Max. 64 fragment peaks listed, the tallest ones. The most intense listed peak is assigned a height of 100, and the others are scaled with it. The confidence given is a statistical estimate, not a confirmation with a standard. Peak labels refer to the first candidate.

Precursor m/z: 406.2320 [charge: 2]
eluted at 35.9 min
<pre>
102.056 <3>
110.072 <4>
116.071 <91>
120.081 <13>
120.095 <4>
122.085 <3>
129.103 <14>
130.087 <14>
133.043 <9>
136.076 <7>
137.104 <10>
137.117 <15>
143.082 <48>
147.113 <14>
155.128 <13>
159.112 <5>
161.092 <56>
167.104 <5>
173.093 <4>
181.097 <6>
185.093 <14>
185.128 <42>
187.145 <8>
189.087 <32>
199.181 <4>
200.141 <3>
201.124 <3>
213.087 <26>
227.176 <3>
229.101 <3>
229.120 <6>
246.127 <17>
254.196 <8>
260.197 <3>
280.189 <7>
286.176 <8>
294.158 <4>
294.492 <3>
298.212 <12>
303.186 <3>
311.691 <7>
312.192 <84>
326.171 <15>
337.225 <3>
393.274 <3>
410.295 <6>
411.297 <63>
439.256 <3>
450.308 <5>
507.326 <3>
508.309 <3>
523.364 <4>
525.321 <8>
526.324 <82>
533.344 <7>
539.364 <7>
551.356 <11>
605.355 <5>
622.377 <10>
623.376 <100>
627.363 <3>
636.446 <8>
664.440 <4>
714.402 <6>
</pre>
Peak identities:
y1	185.128
y2	298.212
y3	411.297
y4	526.324
y5	623.376
y5 2+	312.192
b2	189.087
y4-H2O	508.309
y5-H2O 2+	303.186
a2	161.092
internal PD-CO	185.093
internal LL-CO	199.181
internal DL-CO	201.124
internal PD	213.087
internal LL	227.176
internal DL	229.120
internal PDL	326.171
internal PDLL	439.256
Interpretation: STPDLLR[Label:13C(6)15N(4)]
Assignment confidence: 0.99
Close rivals: nothing close
Modified residues: a heavy SILAC label on R7
Elemental formula: C28[13C]6H60N6[15N]4O12
Share of listed intensity explained: 55%
Backbone bonds with an ion: 5 of 6
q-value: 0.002
Source protein: Cingulin (CGN, Q9P2M7)
Protein positions: 294-300

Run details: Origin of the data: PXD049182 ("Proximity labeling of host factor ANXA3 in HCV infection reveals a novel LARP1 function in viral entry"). Recorded for this sample: organism: Homo sapiens; hepatitis C virus; strain: Huh7.5; material: cell lysate streptavidin pull-down; extract: biotinylated proteins, streptavidin enrichment, in-gel trypsin digest. The proteins were cleaved with trypsin. Fragmentation: HCD; instrument: Q Exactive.